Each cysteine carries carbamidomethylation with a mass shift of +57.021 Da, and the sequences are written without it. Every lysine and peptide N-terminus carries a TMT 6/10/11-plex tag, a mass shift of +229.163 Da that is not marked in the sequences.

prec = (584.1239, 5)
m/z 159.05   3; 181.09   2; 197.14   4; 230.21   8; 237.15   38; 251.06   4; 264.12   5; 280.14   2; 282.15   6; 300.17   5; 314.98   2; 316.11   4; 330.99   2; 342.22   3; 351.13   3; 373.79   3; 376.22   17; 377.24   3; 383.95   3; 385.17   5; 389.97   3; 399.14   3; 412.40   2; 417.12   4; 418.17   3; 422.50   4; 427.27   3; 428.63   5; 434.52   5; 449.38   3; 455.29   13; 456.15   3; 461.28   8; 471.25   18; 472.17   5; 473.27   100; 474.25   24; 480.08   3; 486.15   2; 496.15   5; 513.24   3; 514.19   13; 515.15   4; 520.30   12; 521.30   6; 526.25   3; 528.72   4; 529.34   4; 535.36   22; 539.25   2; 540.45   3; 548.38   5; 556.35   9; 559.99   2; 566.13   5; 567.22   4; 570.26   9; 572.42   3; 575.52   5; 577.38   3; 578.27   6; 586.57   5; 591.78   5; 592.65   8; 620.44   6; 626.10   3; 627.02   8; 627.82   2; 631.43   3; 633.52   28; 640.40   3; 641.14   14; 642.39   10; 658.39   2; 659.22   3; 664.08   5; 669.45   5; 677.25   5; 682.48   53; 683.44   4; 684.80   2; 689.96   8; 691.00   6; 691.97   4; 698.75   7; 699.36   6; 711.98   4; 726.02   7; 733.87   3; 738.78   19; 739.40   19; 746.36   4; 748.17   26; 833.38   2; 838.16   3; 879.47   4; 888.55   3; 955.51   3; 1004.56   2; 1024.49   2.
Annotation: 376.22: y1 +K | 473.27: y2 +P | 237.15: y2^2 | 572.42: y3 +V | 746.36: y5 +SS | 1024.49: y7 +DY | 520.30: b5^2 | 641.14: b7^2 +QI | 748.17: b9^2 +TL | 682.48: b2-H2O | 471.25: b5-H3PO4^2 | 535.36: b6-H3PO4^2 | 955.51: b14-H3PO4^2 | 455.29: y2-H2O or y6^2 | 642.39: b8-H3PO4^2 or y4-NH3 | 377.24: y1+i | 474.25: y2+i
Ranked matches:
  KLS[Phospho]GDQITLPTTVDYSSVPK	99%
Molecular formula: C119[13C]12H218N26[15N]3O42P
Theoretical neutral mass: 2915.5865 Da
Mass error: -1.2 ppm
Precursor neutral mass: 2915.583 Da

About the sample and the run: Sample from Homo sapiens. Experimental condition: material: liver biopsy; clinical group: chronic hepatitis C virus infection; treatment: before and after direct-acting antiviral therapy mixed in TMT plex. What were the spectra measured on? Orbitrap Fusion. MS2 resolution: low (0.5 m/z tolerance).